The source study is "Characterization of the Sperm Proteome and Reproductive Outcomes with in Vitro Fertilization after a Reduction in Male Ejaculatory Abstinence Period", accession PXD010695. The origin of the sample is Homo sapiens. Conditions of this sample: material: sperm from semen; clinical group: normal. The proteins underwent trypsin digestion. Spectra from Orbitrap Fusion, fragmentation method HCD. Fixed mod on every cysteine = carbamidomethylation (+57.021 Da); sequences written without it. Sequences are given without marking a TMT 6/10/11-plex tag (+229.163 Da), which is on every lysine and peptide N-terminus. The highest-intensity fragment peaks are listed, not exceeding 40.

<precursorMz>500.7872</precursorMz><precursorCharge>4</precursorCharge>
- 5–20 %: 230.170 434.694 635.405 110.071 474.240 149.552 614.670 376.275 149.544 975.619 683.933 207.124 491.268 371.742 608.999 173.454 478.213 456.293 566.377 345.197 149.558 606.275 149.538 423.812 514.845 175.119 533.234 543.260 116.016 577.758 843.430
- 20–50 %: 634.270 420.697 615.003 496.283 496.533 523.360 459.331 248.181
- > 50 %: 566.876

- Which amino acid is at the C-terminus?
  K, that is, lysine.

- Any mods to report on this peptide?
  No reportable modification.

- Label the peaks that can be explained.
  110.07: Imm-H
230.17: whole tag
345.20: b1
376.28: y1
423.81: y3^2
434.69: b5^2
456.29: y8^3
459.33: y4^2
474.24: b2
478.21: b6^2
496.28: precursor-H2O^4
496.53: precursor-NH3^4
514.85: y5-NH3^2
523.36: y5^2
533.23: b7-H2O^2
566.88: y6^2
577.76: b8^2
606.28: a3
634.27: b3
635.41: y7^2
683.93: y8^2

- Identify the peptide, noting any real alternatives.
  DECPHSQALKK
Match confidence: 0.99